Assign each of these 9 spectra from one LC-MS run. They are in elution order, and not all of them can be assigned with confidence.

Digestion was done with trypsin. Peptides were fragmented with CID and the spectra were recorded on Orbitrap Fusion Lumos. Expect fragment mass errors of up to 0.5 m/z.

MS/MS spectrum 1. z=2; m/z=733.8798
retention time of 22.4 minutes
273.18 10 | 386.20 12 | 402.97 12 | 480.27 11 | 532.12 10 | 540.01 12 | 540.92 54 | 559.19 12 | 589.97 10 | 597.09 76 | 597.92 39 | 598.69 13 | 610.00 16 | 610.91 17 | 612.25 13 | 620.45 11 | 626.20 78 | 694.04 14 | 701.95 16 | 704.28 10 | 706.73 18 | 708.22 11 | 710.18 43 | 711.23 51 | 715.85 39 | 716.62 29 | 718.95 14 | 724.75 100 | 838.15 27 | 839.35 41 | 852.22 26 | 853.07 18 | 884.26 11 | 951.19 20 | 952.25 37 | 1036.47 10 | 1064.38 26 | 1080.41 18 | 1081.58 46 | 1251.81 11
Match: NTGIELQLGHNNR as its M+1 isotope [probable, 90%]; NTGIELQ[+0.9840]LGHNNR [outside chance, 10%]
Either deamidation, or the instrument picked a heavier isotope.
Mods: none
Formula: C60H100N22O21
Monoisotopic mass: 1464.7433 Da
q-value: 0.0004
Residues whose order the peaks leave open: N1-T2, G3-I4, E5-L6, N11-R13
Assignments, taking the likeliest candidate:
273.18 10 unassigned | 386.20 12 unassigned | 402.97 12 y3 | 480.27 11 unassigned | 532.12 10 unassigned | 540.01 12 y4 | 540.92 54 y9(2+) | 559.19 12 unassigned | 589.97 10 unassigned | 597.09 76 y5 | 597.92 39 y5 iso1 | 598.69 13 unassigned | 610.00 16 unassigned | 610.91 17 unassigned | 612.25 13 unassigned | 620.45 11 unassigned | 626.20 78 y11(2+) | 694.04 14 unassigned | 701.95 16 unassigned | 704.28 10 unassigned | 706.73 18 unassigned | 708.22 11 unassigned | 710.18 43 y6 | 711.23 51 unassigned | 715.85 39 unassigned | 716.62 29 unassigned | 718.95 14 unassigned | 724.75 100 unassigned | 838.15 27 y7 | 839.35 41 unassigned | 852.22 26 b8-17 | 853.07 18 b8-17 iso1 | 884.26 11 unassigned | 951.19 20 unassigned | 952.25 37 unassigned | 1036.47 10 unassigned | 1064.38 26 unassigned | 1080.41 18 y9 | 1081.58 46 unassigned | 1251.81 11 unassigned

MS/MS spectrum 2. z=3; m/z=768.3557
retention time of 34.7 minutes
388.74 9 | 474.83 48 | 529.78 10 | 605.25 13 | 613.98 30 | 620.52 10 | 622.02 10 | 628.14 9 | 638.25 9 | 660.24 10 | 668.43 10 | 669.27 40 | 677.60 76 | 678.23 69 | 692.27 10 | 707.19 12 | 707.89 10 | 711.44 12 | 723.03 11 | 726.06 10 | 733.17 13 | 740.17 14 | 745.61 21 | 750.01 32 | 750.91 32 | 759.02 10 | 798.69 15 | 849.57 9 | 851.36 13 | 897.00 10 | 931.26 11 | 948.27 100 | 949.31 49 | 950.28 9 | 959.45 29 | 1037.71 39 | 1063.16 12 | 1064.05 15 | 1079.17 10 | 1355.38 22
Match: GVC[+125.0477]VHQNAEYQPGSPVYSNK as its M+1 isotope [favoured, 65%]; GVC[+125.0477]VHQN[+0.9840]AEYQPGSPVYSNK [outside chance, 10%]; GVC[+125.0477]VHQ[+0.9840]NAEYQPGSPVYSNK [outside chance, 5%]; something unlisted [outside chance, 20%]
Either deamidation, or the instrument picked a heavier isotope.
Assignments, taking the likeliest candidate:
388.74 9 unassigned | 474.83 48 y9(2+) | 529.78 10 y10-18(2+) | 605.25 13 unassigned | 613.98 30 b10(2+) | 620.52 10 y11(2+) | 622.02 10 unassigned | 628.14 9 unassigned | 638.25 9 unassigned | 660.24 10 unassigned | 668.43 10 unassigned | 669.27 40 b11-17(2+) or b11-18(2+) | 677.60 76 b11(2+) | 678.23 69 unassigned | 692.27 10 unassigned | 707.19 12 y6 | 707.89 10 unassigned | 711.44 12 unassigned | 723.03 11 unassigned | 726.06 10 b12(2+) | 733.17 13 unassigned | 740.17 14 unassigned | 745.61 21 b13-18(2+) | 750.01 32 unassigned | 750.91 32 unassigned | 759.02 10 unassigned | 798.69 15 b14(2+) | 849.57 9 unassigned | 851.36 13 y8 | 897.00 10 unassigned | 931.26 11 y9-17 | 948.27 100 y9 | 949.31 49 y9 iso1 | 950.28 9 unassigned | 959.45 29 y17(2+) | 1037.71 39 unassigned | 1063.16 12 b9 | 1064.05 15 unassigned | 1079.17 10 unassigned | 1355.38 22 unassigned

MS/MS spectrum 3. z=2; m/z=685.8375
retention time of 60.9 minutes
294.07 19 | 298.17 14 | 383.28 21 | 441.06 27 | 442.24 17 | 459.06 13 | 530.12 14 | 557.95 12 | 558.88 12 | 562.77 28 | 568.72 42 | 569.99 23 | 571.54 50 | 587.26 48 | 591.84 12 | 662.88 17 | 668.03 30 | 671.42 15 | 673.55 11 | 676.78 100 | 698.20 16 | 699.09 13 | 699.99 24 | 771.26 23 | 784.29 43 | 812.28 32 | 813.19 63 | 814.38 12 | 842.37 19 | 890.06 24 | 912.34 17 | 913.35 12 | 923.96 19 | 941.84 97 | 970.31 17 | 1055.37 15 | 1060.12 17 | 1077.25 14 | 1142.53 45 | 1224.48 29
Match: LDSLENEQFFK as its M+1 isotope [favoured, 65%]; LDSLEN[+0.9840]EQFFK [outside chance, 30%]; LDSLENEQ[+0.9840]FFK [outside chance, 5%]
Either deamidation, or the instrument picked a heavier isotope.
Assignments, taking the likeliest candidate:
294.07 19 y2 | 298.17 14 b3-18 | 383.28 21 unassigned | 441.06 27 y3 | 442.24 17 unassigned | 459.06 13 unassigned | 530.12 14 unassigned | 557.95 12 b5 | 558.88 12 unassigned | 562.77 28 unassigned | 568.72 42 unassigned | 569.99 23 unassigned | 571.54 50 y9(2+) | 587.26 48 unassigned | 591.84 12 unassigned | 662.88 17 unassigned | 668.03 30 unassigned | 671.42 15 unassigned | 673.55 11 unassigned | 676.78 100 unassigned | 698.20 16 y5 | 699.09 13 unassigned | 699.99 24 unassigned | 771.26 23 unassigned | 784.29 43 b7-17 | 812.28 32 y6 | 813.19 63 unassigned | 814.38 12 unassigned | 842.37 19 unassigned | 890.06 24 unassigned | 912.34 17 b8-17 | 913.35 12 b8-17 iso1 | 923.96 19 unassigned | 941.84 97 unassigned | 970.31 17 unassigned | 1055.37 15 unassigned | 1060.12 17 unassigned | 1077.25 14 unassigned | 1142.53 45 unassigned | 1224.48 29 unassigned

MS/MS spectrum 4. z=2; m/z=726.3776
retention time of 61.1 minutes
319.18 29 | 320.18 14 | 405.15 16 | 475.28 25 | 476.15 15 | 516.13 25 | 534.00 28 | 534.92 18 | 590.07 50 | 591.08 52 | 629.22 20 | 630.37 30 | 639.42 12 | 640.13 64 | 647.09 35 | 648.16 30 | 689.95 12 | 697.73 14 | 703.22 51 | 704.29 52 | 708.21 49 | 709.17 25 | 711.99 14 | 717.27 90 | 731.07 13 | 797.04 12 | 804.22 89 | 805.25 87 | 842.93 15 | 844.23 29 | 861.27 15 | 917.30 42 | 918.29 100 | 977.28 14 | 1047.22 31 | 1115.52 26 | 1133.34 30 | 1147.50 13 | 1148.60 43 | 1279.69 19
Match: TAMTEITIDGVTAK as its M+1 isotope [secure, 99%]
Mods: none
Formula: C61H107N15O23S
Monoisotopic mass: 1449.7385 Da
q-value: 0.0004
Residues whose order the peaks leave open: T1-A2, G10-V11, T12-K14
Assignments:
319.18 29 y3 | 320.18 14 unassigned | 405.15 16 b4 | 475.28 25 y5 | 476.15 15 unassigned | 516.13 25 b5-18 | 534.00 28 b5 | 534.92 18 unassigned | 590.07 50 y6 | 591.08 52 unassigned | 629.22 20 b6-18 | 630.37 30 unassigned | 639.42 12 unassigned | 640.13 64 y12(2+) | 647.09 35 b6 | 648.16 30 unassigned | 689.95 12 unassigned | 697.73 14 unassigned | 703.22 51 y7 | 704.29 52 unassigned | 708.21 49 unassigned | 709.17 25 unassigned | 711.99 14 unassigned | 717.27 90 unassigned | 731.07 13 unassigned | 797.04 12 unassigned | 804.22 89 y8 | 805.25 87 unassigned | 842.93 15 unassigned | 844.23 29 unassigned | 861.27 15 b8 | 917.30 42 y9 | 918.29 100 unassigned | 977.28 14 unassigned | 1047.22 31 unassigned | 1115.52 26 unassigned | 1133.34 30 unassigned | 1147.50 13 y11 | 1148.60 43 unassigned | 1279.69 19 unassigned

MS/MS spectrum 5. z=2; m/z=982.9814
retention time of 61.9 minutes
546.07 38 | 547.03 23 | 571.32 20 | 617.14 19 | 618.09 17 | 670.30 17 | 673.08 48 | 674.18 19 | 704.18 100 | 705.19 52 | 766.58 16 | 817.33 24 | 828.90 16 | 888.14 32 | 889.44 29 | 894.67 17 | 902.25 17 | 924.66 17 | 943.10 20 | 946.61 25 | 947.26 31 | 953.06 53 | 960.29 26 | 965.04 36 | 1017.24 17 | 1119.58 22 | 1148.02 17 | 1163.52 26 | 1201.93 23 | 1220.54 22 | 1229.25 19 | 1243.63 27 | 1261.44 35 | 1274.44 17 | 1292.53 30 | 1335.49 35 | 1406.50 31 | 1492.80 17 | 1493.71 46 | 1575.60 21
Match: EGTALSADTTEALSAGVSGAR as its M+1 isotope [probable, 90%]
Mods: none
Formula: C79H134N24O34
Monoisotopic mass: 1962.9494 Da
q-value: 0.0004
Residues whose order the peaks leave open: E1-G2, T3-T10, G16-R21
Assignments:
546.07 38 y6 | 547.03 23 unassigned | 571.32 20 unassigned | 617.14 19 y7 | 618.09 17 unassigned | 670.30 17 unassigned | 673.08 48 unassigned | 674.18 19 unassigned | 704.18 100 y8 | 705.19 52 y8 iso1 | 766.58 16 unassigned | 817.33 24 y9 | 828.90 16 unassigned | 888.14 32 y10 | 889.44 29 y19(2+) | 894.67 17 unassigned | 902.25 17 unassigned | 924.66 17 unassigned | 943.10 20 unassigned | 946.61 25 unassigned | 947.26 31 b10 | 953.06 53 unassigned | 960.29 26 unassigned | 965.04 36 unassigned | 1017.24 17 y11 | 1119.58 22 unassigned | 1148.02 17 unassigned | 1163.52 26 unassigned | 1201.93 23 unassigned | 1220.54 22 unassigned | 1229.25 19 unassigned | 1243.63 27 unassigned | 1261.44 35 unassigned | 1274.44 17 unassigned | 1292.53 30 unassigned | 1335.49 35 unassigned | 1406.50 31 unassigned | 1492.80 17 unassigned | 1493.71 46 unassigned | 1575.60 21 unassigned

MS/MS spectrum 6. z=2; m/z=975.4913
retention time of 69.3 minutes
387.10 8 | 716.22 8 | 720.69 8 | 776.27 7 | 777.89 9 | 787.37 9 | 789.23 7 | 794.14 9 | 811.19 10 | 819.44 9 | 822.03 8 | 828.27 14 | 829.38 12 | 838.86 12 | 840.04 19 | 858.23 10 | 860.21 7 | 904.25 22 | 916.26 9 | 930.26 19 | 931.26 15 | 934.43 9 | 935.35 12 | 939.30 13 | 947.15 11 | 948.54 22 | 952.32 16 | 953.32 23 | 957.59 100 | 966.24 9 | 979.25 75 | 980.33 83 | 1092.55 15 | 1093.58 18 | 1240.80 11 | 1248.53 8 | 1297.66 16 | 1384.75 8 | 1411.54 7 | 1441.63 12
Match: MYTLGSGFIPSAN[+0.9840]HAGGLR [favoured, 65%]; MYTLGSGFIPSANHAGGLR as its M+1 isotope [outside chance, 20%]; something unlisted [outside chance, 15%]
Either deamidation, or the instrument picked a heavier isotope.
Assignments, taking the likeliest candidate:
387.10 8 unassigned | 716.22 8 unassigned | 720.69 8 unassigned | 776.27 7 unassigned | 777.89 9 y16(2+) | 787.37 9 unassigned | 789.23 7 unassigned | 794.14 9 unassigned | 811.19 10 unassigned | 819.44 9 unassigned | 822.03 8 unassigned | 828.27 14 unassigned | 829.38 12 unassigned | 838.86 12 unassigned | 840.04 19 unassigned | 858.23 10 unassigned | 860.21 7 unassigned | 904.25 22 unassigned | 916.26 9 unassigned | 930.26 19 unassigned | 931.26 15 unassigned | 934.43 9 unassigned | 935.35 12 unassigned | 939.30 13 unassigned | 947.15 11 unassigned | 948.54 22 unassigned | 952.32 16 b9-18 | 953.32 23 unassigned | 957.59 100 unassigned | 966.24 9 unassigned | 979.25 75 unassigned | 980.33 83 y10 | 1092.55 15 unassigned | 1093.58 18 y11 | 1240.80 11 y12 | 1248.53 8 unassigned | 1297.66 16 y13 | 1384.75 8 y14 | 1411.54 7 unassigned | 1441.63 12 y15

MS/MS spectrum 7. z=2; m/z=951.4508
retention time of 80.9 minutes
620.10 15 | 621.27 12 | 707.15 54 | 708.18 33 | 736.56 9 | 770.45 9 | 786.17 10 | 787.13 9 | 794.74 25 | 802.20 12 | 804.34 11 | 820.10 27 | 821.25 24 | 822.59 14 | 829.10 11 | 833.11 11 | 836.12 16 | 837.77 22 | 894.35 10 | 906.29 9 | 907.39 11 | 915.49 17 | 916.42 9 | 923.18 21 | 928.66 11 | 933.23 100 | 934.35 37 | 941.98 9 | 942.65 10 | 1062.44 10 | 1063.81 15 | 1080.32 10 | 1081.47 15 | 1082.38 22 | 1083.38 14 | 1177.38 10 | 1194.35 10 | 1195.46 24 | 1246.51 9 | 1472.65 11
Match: INYFDDAELISSQTER as its M+1 isotope [probable, 90%]
Mods: none
Formula: C82H125N21O31
Monoisotopic mass: 1899.8850 Da
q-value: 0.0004
Residues whose order the peaks leave open: N2-A7, S12-R16
Assignments:
620.10 15 y5 | 621.27 12 unassigned | 707.15 54 y6 | 708.18 33 unassigned | 736.56 9 unassigned | 770.45 9 unassigned | 786.17 10 unassigned | 787.13 9 unassigned | 794.74 25 unassigned | 802.20 12 y7-18 | 804.34 11 unassigned | 820.10 27 y7 | 821.25 24 unassigned | 822.59 14 unassigned | 829.10 11 unassigned | 833.11 11 unassigned | 836.12 16 unassigned | 837.77 22 unassigned | 894.35 10 y15(2+) | 906.29 9 unassigned | 907.39 11 unassigned | 915.49 17 unassigned | 916.42 9 unassigned | 923.18 21 unassigned | 928.66 11 unassigned | 933.23 100 y8 | 934.35 37 y8 iso1 | 941.98 9 precursor-18(2+) | 942.65 10 unassigned | 1062.44 10 y9 | 1063.81 15 unassigned | 1080.32 10 unassigned | 1081.47 15 b9 | 1082.38 22 unassigned | 1083.38 14 unassigned | 1177.38 10 b10-17 | 1194.35 10 b10 | 1195.46 24 unassigned | 1246.51 9 unassigned | 1472.65 11 unassigned

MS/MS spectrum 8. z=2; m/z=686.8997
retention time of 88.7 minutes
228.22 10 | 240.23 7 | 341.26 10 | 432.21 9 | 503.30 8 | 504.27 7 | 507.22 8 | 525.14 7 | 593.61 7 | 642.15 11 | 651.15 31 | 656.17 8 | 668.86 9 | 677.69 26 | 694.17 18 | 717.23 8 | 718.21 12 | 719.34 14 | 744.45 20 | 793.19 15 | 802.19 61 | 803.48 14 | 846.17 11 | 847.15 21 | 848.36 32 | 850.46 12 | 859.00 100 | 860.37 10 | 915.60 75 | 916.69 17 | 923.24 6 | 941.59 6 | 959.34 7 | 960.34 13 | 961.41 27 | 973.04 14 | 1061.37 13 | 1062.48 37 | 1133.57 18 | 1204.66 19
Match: APAATLETLATALK as its M+2 isotope [favoured, 80%]; something unlisted [outside chance, 20%]
Assignments:
228.22 10 unassigned | 240.23 7 b3 | 341.26 10 unassigned | 432.21 9 y4 | 503.30 8 y5 | 504.27 7 unassigned | 507.22 8 b6-18 | 525.14 7 b6 | 593.61 7 unassigned | 642.15 11 unassigned | 651.15 31 unassigned | 656.17 8 unassigned | 668.86 9 unassigned | 677.69 26 unassigned | 694.17 18 unassigned | 717.23 8 y7 | 718.21 12 unassigned | 719.34 14 unassigned | 744.45 20 unassigned | 793.19 15 unassigned | 802.19 61 unassigned | 803.48 14 unassigned | 846.17 11 unassigned | 847.15 21 unassigned | 848.36 32 unassigned | 850.46 12 b9-18 | 859.00 100 unassigned | 860.37 10 unassigned | 915.60 75 unassigned | 916.69 17 unassigned | 923.24 6 unassigned | 941.59 6 y9-18 | 959.34 7 y9 | 960.34 13 unassigned | 961.41 27 unassigned | 973.04 14 unassigned | 1061.37 13 unassigned | 1062.48 37 unassigned | 1133.57 18 unassigned | 1204.66 19 unassigned

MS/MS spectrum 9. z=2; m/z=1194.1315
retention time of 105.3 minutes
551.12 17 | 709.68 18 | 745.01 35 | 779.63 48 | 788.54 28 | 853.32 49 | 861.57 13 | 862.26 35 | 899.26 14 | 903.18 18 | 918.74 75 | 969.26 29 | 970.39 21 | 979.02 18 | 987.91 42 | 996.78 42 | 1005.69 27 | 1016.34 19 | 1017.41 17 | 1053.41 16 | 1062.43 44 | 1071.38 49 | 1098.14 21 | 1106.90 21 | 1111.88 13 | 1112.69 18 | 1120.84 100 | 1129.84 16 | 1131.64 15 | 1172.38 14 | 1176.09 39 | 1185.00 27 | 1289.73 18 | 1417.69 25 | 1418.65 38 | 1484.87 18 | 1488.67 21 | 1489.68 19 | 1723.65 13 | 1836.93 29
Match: RPGGHLVSVLN[+0.9840]SAEASFLSSMVK [uncertain, 60%]; RPGGHLVSVLNSAEASFLSSMVK as its M+1 isotope [outside chance, 30%]
Either deamidation, or the instrument picked a heavier isotope.
Assignments, taking the likeliest candidate:
551.12 17 y5 | 709.68 18 unassigned | 745.01 35 unassigned | 779.63 48 unassigned | 788.54 28 unassigned | 853.32 49 unassigned | 861.57 13 unassigned | 862.26 35 b17(2+) | 899.26 14 unassigned | 903.18 18 b9 | 918.74 75 unassigned | 969.26 29 y9 | 970.39 21 y9 iso1 | 979.02 18 unassigned | 987.91 42 unassigned | 996.78 42 unassigned | 1005.69 27 unassigned | 1016.34 19 b10 | 1017.41 17 unassigned | 1053.41 16 unassigned | 1062.43 44 unassigned | 1071.38 49 b21(2+) | 1098.14 21 unassigned | 1106.90 21 unassigned | 1111.88 13 unassigned | 1112.69 18 unassigned | 1120.84 100 b22(2+) | 1129.84 16 unassigned | 1131.64 15 b11 | 1172.38 14 unassigned | 1176.09 39 unassigned | 1185.00 27 precursor-18(2+) | 1289.73 18 b13 | 1417.69 25 unassigned | 1418.65 38 b14 | 1484.87 18 y14 | 1488.67 21 unassigned | 1489.68 19 unassigned | 1723.65 13 b17 | 1836.93 29 b18